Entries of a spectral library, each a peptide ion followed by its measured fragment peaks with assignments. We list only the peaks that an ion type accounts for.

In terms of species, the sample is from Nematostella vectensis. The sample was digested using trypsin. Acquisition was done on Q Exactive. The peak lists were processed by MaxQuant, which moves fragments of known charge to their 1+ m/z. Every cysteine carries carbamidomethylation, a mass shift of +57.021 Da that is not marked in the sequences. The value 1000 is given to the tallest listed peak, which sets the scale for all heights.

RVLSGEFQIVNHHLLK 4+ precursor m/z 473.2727
m/z:147.113 y:183 assignment:y_1
m/z:187.071 y:76 assignment:int. GE
m/z:201.123 y:56 assignment:int. LS
m/z:228.182 y:64 assignment:a_2
m/z:251.150 y:56 assignment:int. HL
m/z:256.177 y:156 assignment:b_2
m/z:260.197 y:138 assignment:y_2
m/z:276.134 y:161 assignment:int. FQ
m/z:341.265 y:134 assignment:a_3
m/z:369.260 y:236 assignment:b_3
m/z:438.282 y:120 assignment:b_4-H2O
m/z:456.292 y:161 assignment:b_4
m/z:485.319 y:82 assignment:a_5
m/z:510.339 y:88 assignment:y_4
m/z:513.314 y:437 assignment:b_5
m/z:551.330 y:54 assignment:y_9 2+
m/z:614.359 y:205 assignment:a_6
m/z:624.863 y:65 assignment:y_10 2+
m/z:642.356 y:1000 assignment:b_6
m/z:647.399 y:66 assignment:y_5
m/z:761.443 y:97 assignment:y_6
m/z:789.425 y:88 assignment:b_7
m/z:860.509 y:427 assignment:y_7
m/z:973.594 y:370 assignment:y_8
m/z:1084.630 y:338 assignment:y_9-NH3
Posterior probability: 99%

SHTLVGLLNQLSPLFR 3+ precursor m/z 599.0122
m/z:175.119 y:111 assignment:y_1
m/z:183.113 y:38 assignment:int. LS-H2O
m/z:183.149 y:26 assignment:int. PL-CO
m/z:185.092 y:26 assignment:int. SP
m/z:201.123 y:84 assignment:int. LS
m/z:211.145 y:28 assignment:int. PL
m/z:225.098 y:182 assignment:b_2
m/z:228.134 y:86 assignment:int. LN
m/z:243.109 y:115 assignment:int. NQ
m/z:308.135 y:28 assignment:b_3-H2O
m/z:310.181 y:26 assignment:y_5 2+
m/z:322.188 y:62 assignment:y_2
m/z:326.145 y:69 assignment:b_3
m/z:356.194 y:42 assignment:int. LNQ
m/z:421.215 y:48 assignment:b_4-H2O
m/z:435.271 y:51 assignment:y_3
m/z:439.231 y:81 assignment:b_4
m/z:468.269 y:29 assignment:b_9 2+
m/z:515.301 y:44 assignment:y_4-NH3
m/z:520.287 y:43 assignment:b_5-H2O
m/z:523.294 y:32 assignment:b_10-H2O 2+
m/z:532.324 y:655 assignment:y_4
m/z:538.300 y:111 assignment:b_5
m/z:577.310 y:64 assignment:b_6-H2O
m/z:595.320 y:217 assignment:b_6
m/z:619.356 y:1000 assignment:y_5
m/z:680.410 y:83 assignment:a_7
m/z:690.394 y:178 assignment:b_7-H2O
m/z:708.403 y:517 assignment:b_7
m/z:732.440 y:576 assignment:y_6
m/z:803.482 y:54 assignment:b_8-H2O
m/z:821.487 y:182 assignment:b_8
m/z:842.489 y:53 assignment:y_7-H2O
m/z:860.501 y:188 assignment:y_7
m/z:957.514 y:71 assignment:y_8-NH3
m/z:974.538 y:182 assignment:y_8
m/z:1063.587 y:75 assignment:b_10
Posterior probability: 99%

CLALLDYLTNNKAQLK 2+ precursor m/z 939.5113
m/z:129.102 y:38 assignment:y_1-H2O
m/z:130.086 y:25 assignment:y_1-NH3
m/z:133.043 y:38 assignment:a_1
m/z:147.113 y:42 assignment:y_1
m/z:157.134 y:19 assignment:int. LA-CO
m/z:185.129 y:33 assignment:int. LA
m/z:246.127 y:337 assignment:a_2
m/z:260.197 y:76 assignment:y_2
m/z:274.122 y:339 assignment:b_2
m/z:298.212 y:45 assignment:int. LAL
m/z:345.159 y:1000 assignment:b_3
m/z:370.245 y:19 assignment:y_3-H2O
m/z:371.227 y:24 assignment:y_3-NH3
m/z:388.256 y:35 assignment:y_3
m/z:430.248 y:84 assignment:a_4
m/z:458.242 y:278 assignment:b_4
m/z:459.294 y:74 assignment:y_4
m/z:543.334 y:46 assignment:a_5
m/z:571.326 y:68 assignment:b_5
m/z:587.387 y:44 assignment:y_5
m/z:686.354 y:74 assignment:b_6
m/z:701.432 y:51 assignment:y_6
m/z:815.474 y:87 assignment:y_7
m/z:849.417 y:63 assignment:b_7
m/z:899.495 y:25 assignment:y_8-NH3
m/z:916.520 y:254 assignment:y_8
m/z:962.501 y:28 assignment:b_8
m/z:1029.605 y:186 assignment:y_9
m/z:1175.646 y:29 assignment:y_10-NH3
m/z:1192.667 y:261 assignment:y_10
m/z:1290.668 y:59 assignment:y_11-NH3
m/z:1307.695 y:464 assignment:y_11
m/z:1420.779 y:385 assignment:y_12
m/z:1490.768 y:37 assignment:b_13
m/z:1516.840 y:19 assignment:y_13-NH3
m/z:1533.862 y:210 assignment:y_13
m/z:1587.876 y:28 assignment:y_14-NH3
m/z:1604.900 y:191 assignment:y_14
m/z:1618.823 y:27 assignment:b_14
m/z:1878.012 y:801 assignment:prec
Posterior probability: 99%

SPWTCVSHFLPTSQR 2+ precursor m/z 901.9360
m/z:157.097 y:47 assignment:a_2
m/z:159.092 y:84 assignment:imm. W
m/z:175.120 y:46 assignment:y_1
m/z:185.091 y:22 assignment:b_2
m/z:284.138 y:11 assignment:int. PW
m/z:353.159 y:11 assignment:b_3-H2O
m/z:371.170 y:11 assignment:b_3
m/z:472.218 y:38 assignment:b_4
m/z:588.310 y:220 assignment:y_5
m/z:632.250 y:20 assignment:b_5
m/z:666.329 y:11 assignment:y_11 2+
m/z:701.395 y:81 assignment:y_6
m/z:848.460 y:106 assignment:y_7
m/z:937.394 y:21 assignment:b_8-H2O
m/z:955.411 y:22 assignment:b_8
m/z:985.523 y:85 assignment:y_8
m/z:1072.552 y:186 assignment:y_9
m/z:1102.465 y:36 assignment:b_9
m/z:1171.620 y:84 assignment:y_10
m/z:1215.553 y:44 assignment:b_10
m/z:1331.652 y:79 assignment:y_11
m/z:1432.705 y:142 assignment:y_12
m/z:1618.775 y:98 assignment:y_13
m/z:1715.834 y:49 assignment:y_14
m/z:1802.859 y:1000 assignment:prec
Posterior probability: 99%

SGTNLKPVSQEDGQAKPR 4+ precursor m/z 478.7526
m/z:145.061 y:171 assignment:b_2
m/z:159.077 y:37 assignment:int. GT
m/z:169.134 y:278 assignment:int. PV-CO
m/z:175.119 y:151 assignment:y_1
m/z:197.129 y:128 assignment:int. PV
m/z:198.087 y:70 assignment:int. TN-H2O
m/z:200.103 y:99 assignment:int. QA
m/z:200.140 y:164 assignment:int. AK
m/z:216.098 y:214 assignment:int. TN
m/z:242.187 y:75 assignment:int. LK
m/z:246.108 y:61 assignment:b_3
m/z:272.172 y:562 assignment:y_2
m/z:400.265 y:172 assignment:y_3
m/z:441.726 y:133 assignment:y_8-H2O 2+
m/z:455.226 y:62 assignment:b_5-H2O
m/z:471.303 y:336 assignment:y_4
m/z:473.233 y:76 assignment:b_5
m/z:474.250 y:79 assignment:prec-H2O 4+
m/z:505.756 y:114 assignment:y_9-H2O 2+
m/z:549.274 y:68 assignment:y_10-H2O 2+
m/z:589.986 y:70 assignment:y_16 3+
m/z:656.381 y:320 assignment:y_6
m/z:771.410 y:359 assignment:y_7
m/z:900.453 y:514 assignment:y_8
m/z:1011.488 y:396 assignment:y_9-NH3
m/z:1028.512 y:62 assignment:y_9
m/z:1115.544 y:1000 assignment:y_10
m/z:1214.609 y:166 assignment:y_11
m/z:1293.655 y:238 assignment:y_12-H2O
m/z:1311.666 y:186 assignment:y_12
m/z:1439.761 y:318 assignment:y_13
m/z:1666.885 y:151 assignment:y_15
m/z:1806.944 y:227 assignment:y_17-H2O
m/z:1824.954 y:105 assignment:y_17
Posterior probability: 99%

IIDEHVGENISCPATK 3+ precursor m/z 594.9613
m/z:129.102 y:1000 assignment:y_1-H2O
m/z:130.086 y:82 assignment:y_1-NH3
m/z:147.113 y:199 assignment:y_1
m/z:199.180 y:326 assignment:a_2
m/z:227.175 y:79 assignment:b_2
m/z:248.161 y:65 assignment:y_2
m/z:382.135 y:159 assignment:int. DEH
m/z:416.250 y:220 assignment:y_4
m/z:481.205 y:89 assignment:int. DEHV
m/z:576.286 y:90 assignment:y_5
m/z:663.316 y:343 assignment:y_6
m/z:776.391 y:55 assignment:y_7
m/z:835.401 y:109 assignment:y_15 2+
m/z:893.436 y:30 assignment:b_8
m/z:1007.479 y:143 assignment:b_9
m/z:1076.495 y:246 assignment:y_10
m/z:1175.575 y:33 assignment:y_11
m/z:1312.630 y:105 assignment:y_12
m/z:1539.678 y:85 assignment:y_14-NH3
m/z:1556.697 y:284 assignment:y_14
Posterior probability: 99%